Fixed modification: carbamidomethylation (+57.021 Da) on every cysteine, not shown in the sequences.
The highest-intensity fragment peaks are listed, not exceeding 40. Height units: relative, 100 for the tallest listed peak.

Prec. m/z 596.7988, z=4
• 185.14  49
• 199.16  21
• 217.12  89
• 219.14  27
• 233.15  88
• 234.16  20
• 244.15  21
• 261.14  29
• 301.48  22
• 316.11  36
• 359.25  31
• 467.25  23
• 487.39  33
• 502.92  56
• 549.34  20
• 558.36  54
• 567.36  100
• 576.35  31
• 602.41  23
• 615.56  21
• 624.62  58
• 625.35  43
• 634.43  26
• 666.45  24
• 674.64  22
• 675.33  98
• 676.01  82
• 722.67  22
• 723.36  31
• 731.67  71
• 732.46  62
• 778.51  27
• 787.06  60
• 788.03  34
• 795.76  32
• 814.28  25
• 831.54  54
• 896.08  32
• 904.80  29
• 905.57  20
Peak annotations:
185.14,y1
487.39,y3
602.41,y4
359.25,y5 2+
467.25,y7 2+
502.92,y8 2+
567.36,y9 2+
624.62,y10 2+
675.33,y11 2+
731.67,y12 2+
795.76,y13 2+
831.54,y14 2+
904.80,y15 2+
261.14,b2
576.35,b5
723.36,b6
666.45,y11-H2O 2+
233.15,a2
244.15,y3 2+ or b2-NH3
Potential peptides:
1. FLSEVFAQLTDEATDDDK(+8)R(+10)R(+10) | confident
Modified residues: a heavy SILAC label on K18, a heavy SILAC label on R19 and a heavy SILAC label on R20
Molecular formula: C83[13C]18H158N18[15N]10O37
Intensity explained: 54%
Protein match: Serine/threonine-protein phosphatase 4 regulatory subunit 3B (PPP4R3B, Q5MIZ7)
Position in protein: 312-331
Organism: Homo sapiens
Stretches of unproven order: F1-L2, S3-V5, T14-D15, K18-R19

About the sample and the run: The sample was sourced from Homo sapiens. Instrument for these spectra: Orbitrap Fusion. The fragment scans are low resolution (about ±0.5 m/z).